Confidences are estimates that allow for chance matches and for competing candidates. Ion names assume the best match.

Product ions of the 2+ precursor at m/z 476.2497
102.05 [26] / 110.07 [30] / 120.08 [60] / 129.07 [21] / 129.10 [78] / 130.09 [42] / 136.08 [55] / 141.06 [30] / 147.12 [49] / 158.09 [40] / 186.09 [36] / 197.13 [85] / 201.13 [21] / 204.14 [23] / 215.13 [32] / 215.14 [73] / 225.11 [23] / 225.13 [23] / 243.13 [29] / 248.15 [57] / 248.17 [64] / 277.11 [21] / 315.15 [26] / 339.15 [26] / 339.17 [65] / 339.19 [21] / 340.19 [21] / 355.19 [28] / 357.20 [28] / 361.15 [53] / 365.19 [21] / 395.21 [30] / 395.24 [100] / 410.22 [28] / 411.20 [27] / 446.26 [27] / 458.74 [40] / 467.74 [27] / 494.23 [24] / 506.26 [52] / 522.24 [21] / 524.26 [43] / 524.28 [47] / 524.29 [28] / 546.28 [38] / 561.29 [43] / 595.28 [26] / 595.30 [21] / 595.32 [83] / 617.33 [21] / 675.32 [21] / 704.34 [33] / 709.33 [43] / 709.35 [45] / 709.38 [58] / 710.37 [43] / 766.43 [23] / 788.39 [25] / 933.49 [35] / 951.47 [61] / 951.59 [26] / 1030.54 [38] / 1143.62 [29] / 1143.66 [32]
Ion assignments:
147.12: y1 +K
248.17: y2 +T
395.24: y3 +F
524.28: y4 +E
595.32: y5 +A
709.38: y6 +N
355.19: y6(2+)
704.34: b6
129.10: y1-H2O
130.09: y1-NH3
506.26: y4-H2O
339.17: b3-H2O
410.22: b4-H2O
411.20: b4-NH3
102.05: a1
215.14: a2
467.74: precursor-NH3(2+)
120.08: imm. F
Proposed peptides:
* ELNAEFTK, probability 99%
Modifications: none; Molecular formula: C42H66N10O15; Precursor mass error: +14.6 ppm; Backbone bonds with an ion: 6 of 7; Protein: Chitinase-3-like protein 1 (Chi3l1, Q61362); Protein positions: 165-172; Measured neutral mass: 950.485 Da; Stretches of unproven order: E1-L2

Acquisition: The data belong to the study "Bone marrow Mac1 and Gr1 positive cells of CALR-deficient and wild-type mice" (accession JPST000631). The analysed material came from Mus musculus. The study examines how calreticulin (Calr) deficiency affects the proteome of Mac1- and Gr1-positive bone marrow cells. Hematopoietic-specific Calr knockout mice (Mx-cre;Calr f/-) were compared with control mice (Mx-cre;Calr+/+) using label-free 2DICAL proteomic analysis. Recorded for this sample: material: bone marrow Mac1+ Gr1+ cells; genotype: hematopoietic Calr knockout (Mx-cre;Calr f/-). The digestion used trypsin. Source instrument: TripleTOF 5600.